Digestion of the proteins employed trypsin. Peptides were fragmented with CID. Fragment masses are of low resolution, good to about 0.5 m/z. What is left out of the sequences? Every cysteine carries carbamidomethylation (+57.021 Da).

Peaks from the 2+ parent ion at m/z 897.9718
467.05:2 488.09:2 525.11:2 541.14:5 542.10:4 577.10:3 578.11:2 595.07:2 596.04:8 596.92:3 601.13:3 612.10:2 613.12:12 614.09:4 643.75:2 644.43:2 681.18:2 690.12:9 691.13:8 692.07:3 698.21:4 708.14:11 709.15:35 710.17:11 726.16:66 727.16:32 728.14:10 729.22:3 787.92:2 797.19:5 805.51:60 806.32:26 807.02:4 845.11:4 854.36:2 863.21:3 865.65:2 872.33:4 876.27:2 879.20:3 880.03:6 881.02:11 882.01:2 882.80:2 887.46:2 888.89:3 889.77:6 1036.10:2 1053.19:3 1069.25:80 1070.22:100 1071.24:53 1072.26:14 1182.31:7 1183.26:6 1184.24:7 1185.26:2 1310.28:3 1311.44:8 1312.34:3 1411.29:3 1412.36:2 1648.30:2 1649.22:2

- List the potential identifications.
  ANPTTGAIPQNELNNLK - near certain, 99%

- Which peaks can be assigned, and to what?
  y(4) (488.09), y(5) (601.13), y(9) (1069.25), y(10) (1182.31), y(15)^2 (805.51), b(7) (613.12), b(8) (726.16), b(5)-18 (467.05), b(6)-17 (525.11), b(7)-18 (595.07), b(7)-17 (596.04), b(8)-18 (708.14), b(8)-17 (709.15), a(8) (698.21), precursor-18^2 (888.89), b(7)-17 isotope (596.92), b(7) isotope (614.09), b(8)-17 isotope (710.17), b(8) isotope (727.16), y(10) isotope (1183.26)

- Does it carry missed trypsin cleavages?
  None were missed.

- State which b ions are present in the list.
  b7 and b8.